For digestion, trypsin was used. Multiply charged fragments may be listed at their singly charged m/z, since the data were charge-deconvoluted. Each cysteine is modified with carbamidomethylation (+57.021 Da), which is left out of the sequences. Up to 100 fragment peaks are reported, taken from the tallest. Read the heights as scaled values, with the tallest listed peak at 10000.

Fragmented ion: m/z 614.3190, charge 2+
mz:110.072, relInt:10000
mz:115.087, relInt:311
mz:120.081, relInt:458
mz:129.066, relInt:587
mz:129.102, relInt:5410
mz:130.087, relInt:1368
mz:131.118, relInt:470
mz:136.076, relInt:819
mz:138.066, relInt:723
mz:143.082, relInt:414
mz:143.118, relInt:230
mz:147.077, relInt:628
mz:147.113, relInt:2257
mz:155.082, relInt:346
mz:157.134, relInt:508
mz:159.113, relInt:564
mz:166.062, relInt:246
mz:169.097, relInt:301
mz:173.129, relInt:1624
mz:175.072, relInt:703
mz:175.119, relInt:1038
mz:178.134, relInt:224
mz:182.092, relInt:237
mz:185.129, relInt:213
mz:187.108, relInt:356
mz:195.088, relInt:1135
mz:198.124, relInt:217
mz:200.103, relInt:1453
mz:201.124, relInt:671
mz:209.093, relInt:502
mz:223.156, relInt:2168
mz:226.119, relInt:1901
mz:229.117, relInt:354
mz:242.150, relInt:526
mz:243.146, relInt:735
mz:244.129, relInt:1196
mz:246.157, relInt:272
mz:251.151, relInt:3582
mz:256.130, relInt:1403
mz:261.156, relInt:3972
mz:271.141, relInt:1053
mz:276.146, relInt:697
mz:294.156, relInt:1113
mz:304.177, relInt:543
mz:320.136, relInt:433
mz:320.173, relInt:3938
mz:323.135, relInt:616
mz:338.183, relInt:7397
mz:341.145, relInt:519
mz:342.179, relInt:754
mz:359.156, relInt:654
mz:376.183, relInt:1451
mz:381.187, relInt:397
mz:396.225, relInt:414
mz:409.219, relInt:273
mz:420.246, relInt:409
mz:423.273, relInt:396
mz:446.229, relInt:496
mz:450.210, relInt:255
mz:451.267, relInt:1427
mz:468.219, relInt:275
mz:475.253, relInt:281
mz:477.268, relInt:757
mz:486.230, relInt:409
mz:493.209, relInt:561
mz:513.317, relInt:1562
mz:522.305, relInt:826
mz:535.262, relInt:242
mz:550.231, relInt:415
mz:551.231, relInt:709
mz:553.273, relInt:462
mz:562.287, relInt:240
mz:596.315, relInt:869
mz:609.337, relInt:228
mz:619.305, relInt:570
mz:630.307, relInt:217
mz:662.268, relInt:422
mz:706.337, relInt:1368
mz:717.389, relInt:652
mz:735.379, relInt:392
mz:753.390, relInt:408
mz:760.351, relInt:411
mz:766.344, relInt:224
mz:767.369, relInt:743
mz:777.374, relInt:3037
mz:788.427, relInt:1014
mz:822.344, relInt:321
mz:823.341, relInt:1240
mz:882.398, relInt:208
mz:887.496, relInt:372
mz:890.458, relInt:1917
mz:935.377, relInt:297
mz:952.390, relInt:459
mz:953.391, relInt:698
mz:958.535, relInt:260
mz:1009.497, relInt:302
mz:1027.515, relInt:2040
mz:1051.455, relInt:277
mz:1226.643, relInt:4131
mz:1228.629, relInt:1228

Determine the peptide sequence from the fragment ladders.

Neutral precursor mass: 1226.623 Da, from m/z 614.3190 at charge 2+.

y ions in order from the C-terminus, measured from water plus a proton (19.018):
y1 147.113: +128.095 = K
y2 261.156: +114.043 = N
y3 376.183: +115.027 = D
y4 475.253: +99.070 = V
y5 562.287: +87.034 = S
y6 619.305: +57.018 = G
y7 706.337: +87.032 = S
y8 777.374: +71.037 = A
y9 890.458: +113.084 = L/I
y10 1027.515: +137.057 = H
Gap from the last y ion to MH+: 200.12 = possibly L/I + S, or T + V (order not shown)

Starting from a proton (1.007), the b series reads from the N-terminus:
b2 201.124: +200.117 = possibly L/I + S, or T + V (order not shown)
b3 338.183: +137.059 = H
b4 451.267: +113.084 = L/I
b5 522.305: +71.038 = A
b6 609.337: +87.032 = S
b8 753.390: +144.053 = possibly G + S (order not shown)

Reading, N- to C-terminus: (200.117 Da)HLASGSVDNK (unresolved stretches are given as masses). L is written for L/I.

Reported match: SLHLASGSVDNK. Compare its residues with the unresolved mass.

SL accounts for the 200.117 gap (calc. 200.116).
The peptide's calculated mass is 1226.626 Da.

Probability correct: 99%
Fragment assignments: 110.072 -> imm H | 129.102 -> y1-H2O | 130.087 -> y1-NH3 | 147.113 -> y1 | 157.134 -> int(LA-CO) | 159.113 -> int(SV-CO) | 169.097 -> int(SV-H2O) | 173.129 -> a2 | 185.129 -> int(LA) | 187.108 -> int(SV) | 201.124 -> b2 | 223.156 -> int(LH-CO) | 243.146 -> y2-H2O | 244.129 -> y2-NH3 | 251.151 -> int(LH) | 261.156 -> y2 | 320.173 -> b3-H2O | 338.183 -> b3 | 359.156 -> y3-NH3 | 376.183 -> y3 | 409.219 -> int(HLAS) | 423.273 -> a4 | 451.267 -> b4 | 475.253 -> y4 | 522.305 -> b5 | 562.287 -> y5 | 609.337 -> b6 | 619.305 -> y6 | 706.337 -> y7 | 735.379 -> b8-H2O | 753.390 -> b8 | 760.351 -> y8-NH3 | 777.374 -> y8 | 890.458 -> y9 | 1027.515 -> y10